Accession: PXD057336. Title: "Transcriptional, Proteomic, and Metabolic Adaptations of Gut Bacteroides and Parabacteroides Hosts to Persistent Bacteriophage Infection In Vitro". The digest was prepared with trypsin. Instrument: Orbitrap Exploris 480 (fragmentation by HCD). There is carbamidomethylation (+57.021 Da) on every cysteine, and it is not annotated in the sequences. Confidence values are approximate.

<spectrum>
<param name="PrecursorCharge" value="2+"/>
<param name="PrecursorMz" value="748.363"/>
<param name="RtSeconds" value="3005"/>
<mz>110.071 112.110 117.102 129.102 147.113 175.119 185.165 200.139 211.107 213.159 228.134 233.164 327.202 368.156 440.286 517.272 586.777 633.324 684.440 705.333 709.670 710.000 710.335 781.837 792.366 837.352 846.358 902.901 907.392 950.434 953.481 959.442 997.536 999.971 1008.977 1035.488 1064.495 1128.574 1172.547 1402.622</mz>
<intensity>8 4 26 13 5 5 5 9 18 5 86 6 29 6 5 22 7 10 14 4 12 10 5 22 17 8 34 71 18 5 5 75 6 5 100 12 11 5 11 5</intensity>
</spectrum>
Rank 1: TEHMFFEGEKIK
Chance of being right: 90%
PTMs: none; Molecular formula: C68H102N16O20S; Monoisotopic mass: 1494.7177 Da; Intensity explained: 7%; Bond coverage: 4 of 11; Precursor neutral mass: 1494.711 Da; Order not fixed by the main ion series: T1-E2, F5-I11
Fragment matches: 110.07 = Imm-H, 129.10 = y1-H2O, 147.11 = y1, 368.16 = b3, 633.32 = y10^2, 997.54 = y8, 1128.57 = y9
Probably co-isolated: VQVILECTEHKDSGMPGTSR (3+, m/z 748.70): 175.12 = y1, 228.13 = b2, 327.20 = b3, 440.29 = b4, 517.27 = y5, 705.33 = y7, 792.37 = y8, 907.39 = y9, 1035.49 = y10, 1172.55 = y11